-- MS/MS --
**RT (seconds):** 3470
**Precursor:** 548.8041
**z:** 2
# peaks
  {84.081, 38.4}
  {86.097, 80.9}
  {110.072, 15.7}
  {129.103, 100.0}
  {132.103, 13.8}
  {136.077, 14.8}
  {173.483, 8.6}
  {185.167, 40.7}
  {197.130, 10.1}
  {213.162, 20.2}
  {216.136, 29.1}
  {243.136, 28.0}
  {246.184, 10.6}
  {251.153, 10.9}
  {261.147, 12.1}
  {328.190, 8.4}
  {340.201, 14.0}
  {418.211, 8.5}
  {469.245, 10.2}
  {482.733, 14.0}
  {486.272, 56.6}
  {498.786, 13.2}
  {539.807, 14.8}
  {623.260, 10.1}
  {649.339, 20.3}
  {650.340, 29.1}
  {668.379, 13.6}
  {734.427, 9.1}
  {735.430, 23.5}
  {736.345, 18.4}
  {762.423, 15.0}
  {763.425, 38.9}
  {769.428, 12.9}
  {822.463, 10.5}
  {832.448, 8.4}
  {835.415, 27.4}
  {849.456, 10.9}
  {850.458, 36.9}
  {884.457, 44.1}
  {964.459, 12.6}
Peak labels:
340.201  y3
668.379  y7
769.428  y8
884.457  y9
213.162  b2
328.190  b3
185.167  a2
539.807  precursor-H2O++
86.097  imm(L/I)
110.072  imm(H)
Putative IDs:
1. VLDTGASIHLA [90%]
Theoretical neutral mass: 1095.5924 Da
Source protein: Exonuclease V (EXO5, Q9H790)
Residues: 113-123
Precursor neutral mass: 1095.594 Da
Likely interfering peptide: RLTDYISKV/2 at m/z 547.81, with y2 246.184, b4 486.272, b5 649.339, b6 762.423, b7 849.456

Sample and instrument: Sample organism: Homo sapiens. Sample details: run type: fraction series; strain: SK-N-MC expressing HLA-A*02:01; material: cells; health: Ewing sarcoma; treatment: interferon gamma; dose: 100 IU/mL; time: 24 h; extract: HLA class I peptides (bb7.2 immunoprecipitation); fraction: 8. Note that the peptides were measured with no protease digestion. MS2 spectra: HCD, acquired on Orbitrap Fusion.